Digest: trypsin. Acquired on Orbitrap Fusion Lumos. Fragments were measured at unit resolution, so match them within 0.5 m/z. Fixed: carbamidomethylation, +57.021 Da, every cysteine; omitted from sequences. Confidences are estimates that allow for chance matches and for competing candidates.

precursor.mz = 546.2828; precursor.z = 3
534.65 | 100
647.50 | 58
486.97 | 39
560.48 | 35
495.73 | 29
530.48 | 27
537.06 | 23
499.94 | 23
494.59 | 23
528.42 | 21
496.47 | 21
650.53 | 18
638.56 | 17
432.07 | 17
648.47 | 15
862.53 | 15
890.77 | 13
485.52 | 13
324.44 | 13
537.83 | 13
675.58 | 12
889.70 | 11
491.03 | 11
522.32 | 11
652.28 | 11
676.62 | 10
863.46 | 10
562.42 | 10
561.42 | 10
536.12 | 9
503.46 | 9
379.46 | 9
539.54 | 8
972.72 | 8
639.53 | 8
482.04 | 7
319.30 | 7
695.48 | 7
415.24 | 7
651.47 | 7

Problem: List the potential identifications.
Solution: KPGGFYPDGASGAIATK
Conf.: 99%

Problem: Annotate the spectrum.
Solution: 319.30 y(3); 503.46 y(5); 560.48 y(6); 647.50 y(7); 324.44 y(7)++; 890.77 y(10); 494.59 y(11)++; 650.53 b(6); 862.53 b(8); 432.07 b(8)++; 495.73 b(10)++; 539.54 b(11)++; 695.48 b(15)++; 415.24 y(4)-NH3; 486.97 b(10)-H2O++; 530.48 b(11)-H2O++; 485.52 y(5)-H2O or y(11)-H2O++; 561.42 y(6) iso1; 648.47 y(7) iso1; 651.47 b(6) iso1; 863.46 b(8) iso1

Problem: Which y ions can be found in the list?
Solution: y3, y5, y6, y7, y10 and y11.